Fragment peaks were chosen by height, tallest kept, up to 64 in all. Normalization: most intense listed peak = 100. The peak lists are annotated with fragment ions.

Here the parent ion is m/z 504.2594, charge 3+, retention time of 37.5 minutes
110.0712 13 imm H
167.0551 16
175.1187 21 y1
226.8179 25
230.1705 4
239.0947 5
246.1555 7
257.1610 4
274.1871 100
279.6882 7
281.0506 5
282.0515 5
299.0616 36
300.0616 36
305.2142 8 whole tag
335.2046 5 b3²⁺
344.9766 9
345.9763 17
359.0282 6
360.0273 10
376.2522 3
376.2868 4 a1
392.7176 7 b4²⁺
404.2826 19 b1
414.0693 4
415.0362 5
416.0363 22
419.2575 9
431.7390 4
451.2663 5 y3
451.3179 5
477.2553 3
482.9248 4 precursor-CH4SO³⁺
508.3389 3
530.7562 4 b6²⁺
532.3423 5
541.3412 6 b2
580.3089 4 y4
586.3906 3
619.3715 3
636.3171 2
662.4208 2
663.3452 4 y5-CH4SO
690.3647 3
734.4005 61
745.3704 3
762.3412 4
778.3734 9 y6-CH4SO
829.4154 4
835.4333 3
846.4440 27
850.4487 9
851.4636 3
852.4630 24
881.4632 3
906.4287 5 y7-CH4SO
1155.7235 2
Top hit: [TMTpro]-VHQDM[Oxidation]ELYR
Estimated confidence: 90%
Alternative assignments: n/a
Elemental formula: C59[13C]7H104N16[15N]2O20S
Calculated monoisotopic mass: 1509.7571 Da
Mass error: -0.5 ppm
Share of listed intensity explained: 18%
Bonds covered: 7 of 8
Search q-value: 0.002
Precursor neutral mass: 1509.756 Da

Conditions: Proteins were proteolysed with trypsin. MS/MS acquired on Orbitrap Fusion Lumos.